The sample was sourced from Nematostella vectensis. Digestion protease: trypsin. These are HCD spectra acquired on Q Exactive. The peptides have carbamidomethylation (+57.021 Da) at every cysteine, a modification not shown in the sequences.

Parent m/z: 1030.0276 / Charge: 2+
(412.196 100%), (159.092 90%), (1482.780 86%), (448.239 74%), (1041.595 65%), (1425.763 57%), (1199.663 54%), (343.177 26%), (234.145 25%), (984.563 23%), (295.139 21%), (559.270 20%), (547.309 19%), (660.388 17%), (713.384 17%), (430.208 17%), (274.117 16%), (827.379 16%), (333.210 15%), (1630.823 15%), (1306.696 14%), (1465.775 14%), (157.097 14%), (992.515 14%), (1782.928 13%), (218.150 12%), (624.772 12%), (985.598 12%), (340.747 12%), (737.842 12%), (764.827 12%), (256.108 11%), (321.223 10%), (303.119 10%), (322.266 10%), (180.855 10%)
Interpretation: (+43.01)-IWSFGPEGTGPNLLVDVSK
Certainty: probable
Modifications: carbamylation on the N-terminus
Chemical formula: C94H143N23O29
Precursor error: -0.8 ppm
Explained intensity: 77%
Bonds covered: 13 of 18
Precursor neutral mass: 2058.041 Da
Assignments:
(412.196 100%) b_3-H2O, (159.092 90%) imm. W, (1482.780 86%) y_15, (448.239 74%) y_4, (1041.595 65%) y_10, (1425.763 57%) y_14, (1199.663 54%) y_12, (343.177 26%) b_2, (234.145 25%) y_2, (984.563 23%) y_9, (295.139 21%) n/a, (559.270 20%) b_4-H2O, (547.309 19%) y_5, (660.388 17%) y_6, (713.384 17%) y_14++, (430.208 17%) b_3, (274.117 16%) int(WS), (827.379 16%) n/a, (333.210 15%) y_3, (1630.823 15%) n/a, (1306.696 14%) n/a, (1465.775 14%) n/a, (157.097 14%) b_1, (992.515 14%) n/a, (1782.928 13%) n/a, (218.150 12%) n/a, (624.772 12%) n/a, (985.598 12%) n/a, (340.747 12%) n/a, (737.842 12%) n/a, (764.827 12%) n/a, (256.108 11%) int(WS-H2O), (321.223 10%) n/a, (303.119 10%) n/a, (322.266 10%) n/a, (180.855 10%) n/a